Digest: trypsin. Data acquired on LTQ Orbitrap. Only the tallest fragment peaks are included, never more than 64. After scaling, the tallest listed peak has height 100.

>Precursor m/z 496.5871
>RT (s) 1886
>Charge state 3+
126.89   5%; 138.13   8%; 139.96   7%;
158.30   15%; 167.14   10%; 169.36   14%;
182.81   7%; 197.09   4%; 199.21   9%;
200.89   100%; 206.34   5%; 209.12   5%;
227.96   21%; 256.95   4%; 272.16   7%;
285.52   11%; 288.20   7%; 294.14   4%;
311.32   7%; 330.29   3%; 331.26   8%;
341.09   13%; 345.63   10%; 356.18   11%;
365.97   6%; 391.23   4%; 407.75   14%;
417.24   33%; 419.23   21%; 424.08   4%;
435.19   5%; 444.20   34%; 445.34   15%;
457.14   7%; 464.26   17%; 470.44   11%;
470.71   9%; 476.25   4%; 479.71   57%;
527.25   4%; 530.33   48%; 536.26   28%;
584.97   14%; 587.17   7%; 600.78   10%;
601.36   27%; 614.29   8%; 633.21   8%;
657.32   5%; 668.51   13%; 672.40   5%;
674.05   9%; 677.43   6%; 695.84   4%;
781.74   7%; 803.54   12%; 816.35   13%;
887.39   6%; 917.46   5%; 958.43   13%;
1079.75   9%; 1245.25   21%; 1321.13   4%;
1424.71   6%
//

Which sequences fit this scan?
HIYEASDAALQ[Deamidated]LR
Confidence in the match: 99%

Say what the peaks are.
b9++ 479.71, y4 530.33, b8++ 444.20, y3 417.24, b10++ 536.26, y5 601.36, b9 958.43, b7 816.35, b11++ 600.78, b9-H2O++ 470.71, b5 614.29, y2 288.20, b8 887.39, b12++ 657.32, y6 672.40, b8-H2O++ 435.19, b10-H2O++ 527.25

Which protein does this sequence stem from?
Inter-alpha-trypsin inhibitor heavy chain H4-like (A0A8R2HM57), residues 517 to 529; it is shared, with other genes numbering 3.

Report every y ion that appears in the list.
y2, y3, y4, y5 and y6.

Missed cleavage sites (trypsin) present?
There are none.

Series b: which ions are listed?
b5, b7, b8, b9, b10, b11 and b12.